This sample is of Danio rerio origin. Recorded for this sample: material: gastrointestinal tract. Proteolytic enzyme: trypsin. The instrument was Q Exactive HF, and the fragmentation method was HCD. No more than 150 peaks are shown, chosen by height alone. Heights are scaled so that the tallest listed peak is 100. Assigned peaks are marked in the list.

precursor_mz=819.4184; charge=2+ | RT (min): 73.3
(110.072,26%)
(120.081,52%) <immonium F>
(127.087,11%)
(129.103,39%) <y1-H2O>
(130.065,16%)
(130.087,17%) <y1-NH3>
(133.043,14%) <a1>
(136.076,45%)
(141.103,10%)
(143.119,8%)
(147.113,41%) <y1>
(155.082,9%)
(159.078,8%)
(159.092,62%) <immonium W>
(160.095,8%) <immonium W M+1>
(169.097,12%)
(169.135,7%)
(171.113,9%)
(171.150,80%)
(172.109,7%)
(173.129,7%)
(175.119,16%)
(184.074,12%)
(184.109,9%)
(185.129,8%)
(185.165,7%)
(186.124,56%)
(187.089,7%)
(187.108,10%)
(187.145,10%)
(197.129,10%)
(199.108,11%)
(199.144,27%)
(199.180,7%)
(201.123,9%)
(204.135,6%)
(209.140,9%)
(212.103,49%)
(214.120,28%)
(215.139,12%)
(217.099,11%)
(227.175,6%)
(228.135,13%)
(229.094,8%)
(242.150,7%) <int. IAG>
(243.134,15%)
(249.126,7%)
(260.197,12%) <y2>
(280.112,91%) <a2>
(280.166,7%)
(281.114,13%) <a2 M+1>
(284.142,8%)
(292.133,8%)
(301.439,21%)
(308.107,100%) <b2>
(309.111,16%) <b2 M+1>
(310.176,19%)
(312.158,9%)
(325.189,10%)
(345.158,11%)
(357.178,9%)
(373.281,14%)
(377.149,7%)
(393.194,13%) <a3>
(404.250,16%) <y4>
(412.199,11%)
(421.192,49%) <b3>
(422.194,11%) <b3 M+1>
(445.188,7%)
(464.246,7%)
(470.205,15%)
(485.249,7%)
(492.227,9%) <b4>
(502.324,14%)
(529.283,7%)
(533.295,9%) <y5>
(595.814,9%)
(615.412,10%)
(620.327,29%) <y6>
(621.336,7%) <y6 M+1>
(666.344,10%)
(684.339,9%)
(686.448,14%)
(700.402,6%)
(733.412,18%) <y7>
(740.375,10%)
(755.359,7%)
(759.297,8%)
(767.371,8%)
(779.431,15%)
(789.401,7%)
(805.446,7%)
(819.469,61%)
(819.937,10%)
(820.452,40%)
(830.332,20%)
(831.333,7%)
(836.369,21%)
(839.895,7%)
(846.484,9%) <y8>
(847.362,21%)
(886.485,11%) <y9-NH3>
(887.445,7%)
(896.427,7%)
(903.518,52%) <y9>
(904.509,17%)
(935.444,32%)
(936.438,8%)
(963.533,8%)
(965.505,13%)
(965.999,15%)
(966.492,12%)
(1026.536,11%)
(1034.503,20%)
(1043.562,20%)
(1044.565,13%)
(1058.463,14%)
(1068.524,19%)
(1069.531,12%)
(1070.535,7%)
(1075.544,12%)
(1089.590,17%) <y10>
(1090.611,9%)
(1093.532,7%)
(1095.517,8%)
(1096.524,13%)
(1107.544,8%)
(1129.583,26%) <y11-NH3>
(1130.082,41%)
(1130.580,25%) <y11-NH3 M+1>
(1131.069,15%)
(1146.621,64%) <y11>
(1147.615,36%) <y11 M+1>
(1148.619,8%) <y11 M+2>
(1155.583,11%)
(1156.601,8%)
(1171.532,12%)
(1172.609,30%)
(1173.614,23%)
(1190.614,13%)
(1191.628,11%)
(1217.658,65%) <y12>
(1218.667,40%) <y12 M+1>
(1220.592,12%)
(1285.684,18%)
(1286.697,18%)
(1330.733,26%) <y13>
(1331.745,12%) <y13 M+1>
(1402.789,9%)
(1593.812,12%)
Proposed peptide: C[Carbamidomethyl]FIAGWGLLSESGLK
Confidence: very strong
Elemental formula: C75H116N18O21S
Precursor mass error: -3.7 ppm
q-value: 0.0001
Source protein: Enteropeptidase (tmprss15, A0AB32TAA8)
Position in protein: 908-922
Order not fixed by the main ion series: C1-F2, S12-G13